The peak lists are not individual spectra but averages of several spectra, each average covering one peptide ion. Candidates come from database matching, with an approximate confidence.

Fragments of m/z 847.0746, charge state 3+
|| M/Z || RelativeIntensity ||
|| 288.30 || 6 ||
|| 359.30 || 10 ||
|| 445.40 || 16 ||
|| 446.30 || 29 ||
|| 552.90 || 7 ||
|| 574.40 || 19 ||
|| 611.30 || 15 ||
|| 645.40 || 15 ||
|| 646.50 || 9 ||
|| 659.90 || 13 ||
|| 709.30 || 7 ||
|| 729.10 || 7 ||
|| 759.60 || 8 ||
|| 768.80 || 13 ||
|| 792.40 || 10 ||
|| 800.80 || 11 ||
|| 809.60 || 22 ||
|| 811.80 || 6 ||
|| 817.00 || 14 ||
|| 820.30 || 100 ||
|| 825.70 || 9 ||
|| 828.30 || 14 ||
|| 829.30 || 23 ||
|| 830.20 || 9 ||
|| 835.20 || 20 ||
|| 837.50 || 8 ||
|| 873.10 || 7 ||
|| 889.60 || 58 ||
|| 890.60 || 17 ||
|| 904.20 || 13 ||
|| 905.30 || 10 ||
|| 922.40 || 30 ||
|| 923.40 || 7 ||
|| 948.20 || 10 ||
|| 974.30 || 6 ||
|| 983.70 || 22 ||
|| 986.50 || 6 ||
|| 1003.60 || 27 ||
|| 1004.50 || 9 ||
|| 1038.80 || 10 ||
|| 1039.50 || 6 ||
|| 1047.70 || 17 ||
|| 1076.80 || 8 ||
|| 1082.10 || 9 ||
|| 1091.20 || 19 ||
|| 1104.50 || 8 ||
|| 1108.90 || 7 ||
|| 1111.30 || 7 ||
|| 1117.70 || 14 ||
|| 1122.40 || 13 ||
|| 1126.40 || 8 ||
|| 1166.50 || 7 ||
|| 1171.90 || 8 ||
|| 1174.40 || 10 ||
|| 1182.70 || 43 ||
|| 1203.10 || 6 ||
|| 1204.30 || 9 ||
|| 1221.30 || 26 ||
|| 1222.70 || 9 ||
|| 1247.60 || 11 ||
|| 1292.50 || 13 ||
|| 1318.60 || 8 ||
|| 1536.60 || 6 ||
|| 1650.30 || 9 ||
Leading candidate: VSNSGGSM[Oxidation]SVSLVADENPFAQSALR [confident, 99%]
Modified residues: oxidation on M8
Molecular formula: C105H171N31O40S
Share of listed intensity explained: 62%
Protein match: Gelsolin (Gsn, Q68FP1)
Protein positions: 301-325
Protein's organism: Rattus norvegicus
Order taken from the database: V1-S4, G5-V10, S11-L12, D15-E16
Fragment annotation:
mz,ion
288.30,y2
359.30,y3
445.40,b5 or y8(2+)
446.30,y4
552.90,b12-18(2+)
574.40,y5
611.30,b13(2+)
645.40,y6
659.90,y12(2+)
709.30,y13(2+)
768.80,b16(2+)
792.40,y7
809.60,y15(2+)
817.00,b17-18(2+)
825.70,b17(2+)
889.60,y8
890.60,y8 M+1
922.40,b10
923.40,b10 M+1
948.20,b19(2+)
983.70,b20(2+)
986.50,y9-17
1003.60,y9
1004.50,y9 M+1
1047.70,b21(2+)
1076.80,y21(2+)
1082.10,b22-18(2+)
1091.20,b22(2+)
1104.50,b12-18
1111.30,y22-18(2+)
1117.70,b23-18(2+)
1122.40,b12
1126.40,b23(2+)
1182.70,b24(2+)
1247.60,y11
1292.50,b14
1318.60,y12
1536.60,b16

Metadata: Material from Rattus norvegicus was analysed. Fragmentation method: CID. Fragments were measured at unit resolution, so match them within 0.5 m/z.